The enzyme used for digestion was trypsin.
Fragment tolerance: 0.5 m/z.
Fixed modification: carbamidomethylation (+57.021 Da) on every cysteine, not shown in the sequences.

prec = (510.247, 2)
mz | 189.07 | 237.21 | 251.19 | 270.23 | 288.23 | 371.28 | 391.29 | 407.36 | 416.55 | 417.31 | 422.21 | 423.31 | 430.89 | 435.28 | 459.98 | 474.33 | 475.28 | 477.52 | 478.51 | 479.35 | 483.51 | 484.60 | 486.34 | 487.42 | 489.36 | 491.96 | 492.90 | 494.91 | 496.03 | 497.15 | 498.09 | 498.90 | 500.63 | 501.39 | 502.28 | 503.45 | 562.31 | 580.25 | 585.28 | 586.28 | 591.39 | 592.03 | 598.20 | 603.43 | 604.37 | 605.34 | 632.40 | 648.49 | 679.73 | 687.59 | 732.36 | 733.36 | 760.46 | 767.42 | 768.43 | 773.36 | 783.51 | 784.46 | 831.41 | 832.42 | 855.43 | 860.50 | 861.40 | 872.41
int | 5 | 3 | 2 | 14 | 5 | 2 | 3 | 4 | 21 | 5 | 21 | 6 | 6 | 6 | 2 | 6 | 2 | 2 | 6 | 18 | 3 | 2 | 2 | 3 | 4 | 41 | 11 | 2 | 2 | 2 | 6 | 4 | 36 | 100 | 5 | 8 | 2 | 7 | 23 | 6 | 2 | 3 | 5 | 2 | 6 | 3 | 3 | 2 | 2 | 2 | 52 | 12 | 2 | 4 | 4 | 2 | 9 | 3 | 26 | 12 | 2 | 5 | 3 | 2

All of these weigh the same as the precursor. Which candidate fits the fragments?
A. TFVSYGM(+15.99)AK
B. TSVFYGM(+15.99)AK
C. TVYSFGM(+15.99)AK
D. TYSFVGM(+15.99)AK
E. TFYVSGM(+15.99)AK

The answer is B.

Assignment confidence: 0.99
Fragment matches: 189.07 is b2, 270.23 is b3-H2O, 288.23 is b3, 416.55 is y7 2+, 422.21 is y4, 423.31 is y4 M+1, 435.28 is b4, 501.39 is parent-H2O 2+, 580.25 is b5-H2O, 585.28 is y5, 586.28 is y5 M+1, 598.20 is b5, 732.36 is y6, 733.36 is y6 M+1, 831.41 is y7, 832.42 is y7 M+1, 855.43 is b8-H2O